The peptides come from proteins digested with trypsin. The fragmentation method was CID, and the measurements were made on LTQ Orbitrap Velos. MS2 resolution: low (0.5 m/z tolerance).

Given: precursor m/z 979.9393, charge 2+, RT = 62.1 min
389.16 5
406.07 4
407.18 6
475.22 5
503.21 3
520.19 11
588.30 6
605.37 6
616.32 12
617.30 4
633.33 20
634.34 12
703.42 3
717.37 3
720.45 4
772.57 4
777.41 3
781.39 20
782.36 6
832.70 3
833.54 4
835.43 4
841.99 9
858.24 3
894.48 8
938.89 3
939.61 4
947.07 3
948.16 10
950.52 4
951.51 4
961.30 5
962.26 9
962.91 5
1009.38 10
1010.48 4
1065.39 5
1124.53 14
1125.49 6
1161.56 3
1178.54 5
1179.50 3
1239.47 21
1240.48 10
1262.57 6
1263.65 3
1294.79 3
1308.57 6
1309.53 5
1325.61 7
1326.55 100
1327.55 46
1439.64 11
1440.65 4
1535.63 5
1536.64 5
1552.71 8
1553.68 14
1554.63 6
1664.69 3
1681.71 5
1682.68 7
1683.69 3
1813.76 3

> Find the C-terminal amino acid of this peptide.
K (lysine).

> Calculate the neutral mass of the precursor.
The value is 1957.864 Da, the product of (m/z − 1.00728) and 2.

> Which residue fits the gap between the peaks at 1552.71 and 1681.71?
Peak-to-peak difference 129.00; matches glutamate (E), residue mass 129.04.

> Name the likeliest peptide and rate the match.
#1 YIENISDDDIM(ox)NLEMK, 98%

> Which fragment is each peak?
406.07,b3
407.18,y3
520.19,b4 or y4
605.37,a5
616.32,b5-NH3 or y5-H2O
633.33,b5
634.34,y5
703.42,b6-NH3
777.41,y13^2
781.39,y6
782.36,y6 isotope
835.43,b7
841.99,y14^2
894.48,y7
950.52,b8
1009.38,y8
1010.48,y8 isotope
1065.39,b9
1124.53,y9
1125.49,y9 isotope
1161.56,b10-NH3
1178.54,b10
1179.50,b10 isotope
1239.47,y10
1240.48,y10 isotope
1325.61,b11
1326.55,y11
1327.55,y11 isotope
1439.64,y12 or b12
1552.71,b13
1553.68,y13
1554.63,y13 isotope
1681.71,b14
1682.68,y14
1683.69,y14 isotope

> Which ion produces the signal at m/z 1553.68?
The ion at m/z 1553.68 is y13, corresponding to the last 13 residues (NISDDDIMNLEMK), charge 1+.

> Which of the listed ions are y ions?
y3, y5, y6, y7, y8, y9, y10, y11, y13 and y14.

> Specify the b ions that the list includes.
b3, b5, b7, b8, b9, b10, b11, b13 and b14.

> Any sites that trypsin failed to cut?
The peptide contains none.